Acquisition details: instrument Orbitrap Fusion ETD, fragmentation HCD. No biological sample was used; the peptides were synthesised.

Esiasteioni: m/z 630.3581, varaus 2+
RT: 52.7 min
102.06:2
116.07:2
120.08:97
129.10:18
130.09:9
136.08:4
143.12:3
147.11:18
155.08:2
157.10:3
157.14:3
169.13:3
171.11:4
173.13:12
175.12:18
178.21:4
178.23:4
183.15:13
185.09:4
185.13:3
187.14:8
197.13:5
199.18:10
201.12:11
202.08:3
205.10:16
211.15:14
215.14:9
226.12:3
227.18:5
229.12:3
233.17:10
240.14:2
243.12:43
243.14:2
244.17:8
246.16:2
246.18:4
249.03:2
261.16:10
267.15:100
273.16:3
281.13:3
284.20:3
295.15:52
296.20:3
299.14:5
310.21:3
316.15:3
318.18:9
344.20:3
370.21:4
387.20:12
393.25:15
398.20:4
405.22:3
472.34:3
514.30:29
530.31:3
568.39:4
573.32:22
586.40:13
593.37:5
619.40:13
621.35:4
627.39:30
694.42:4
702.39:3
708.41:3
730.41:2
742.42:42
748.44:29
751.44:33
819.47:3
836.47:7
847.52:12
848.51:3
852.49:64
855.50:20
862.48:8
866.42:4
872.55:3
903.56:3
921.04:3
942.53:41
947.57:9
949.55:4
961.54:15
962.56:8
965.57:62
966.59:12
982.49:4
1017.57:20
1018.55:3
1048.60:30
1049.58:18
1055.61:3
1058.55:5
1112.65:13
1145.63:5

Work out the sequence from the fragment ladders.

The precursor sits at m/z 630.3581 with charge 2+, so the neutral mass is 1258.702 Da.

From a start of water plus a proton (19.018), the y ions read from the C-terminal end:
y1 175.12: +156.10 = R
y? 514.30: +339.18 = an unassigned stretch
y? 627.39: +113.09 = L/I
y? 742.42: +115.03 = D
y? 855.50: +113.08 = L/I
y? 942.53: +87.03 = S
y? 1055.61: +113.08 = L/I
y? 1112.65: +57.04 = G
MH+ exceeds the last y ion by 147.06, corresponding to F

b series, N-terminal residue first, counted from a proton (1.007):
b2 205.10: +204.09 = a gap that may be F + G (this step gives no order)
b3 318.18: +113.08 = L/I
b4 405.22: +87.04 = S

These singly charged ions give only part of the sequence: FGLSLDL[339.18 Da]R. Each L may be isoleucine.

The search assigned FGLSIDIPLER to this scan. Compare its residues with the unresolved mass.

PLE accounts for the 339.18 gap (calc. 339.179).
Total: 1258.692 Da calculated, 1258.702 Da from the precursor.

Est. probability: 99%
Identified fragments: 102.06 [immonium E], 120.08 [immonium F], 175.12 [y1+], 205.10 [b2+], 316.15 [int(SID)], 318.18 [b3+], 387.20 [b4-H2O+], 405.22 [b4+], 514.30 [y4+], 621.35 [parent-H2O++], 627.39 [y5+], 742.42 [y6+], 855.50 [y7+], 942.53 [y8+], 1055.61 [y9+], 1112.65 [y10+]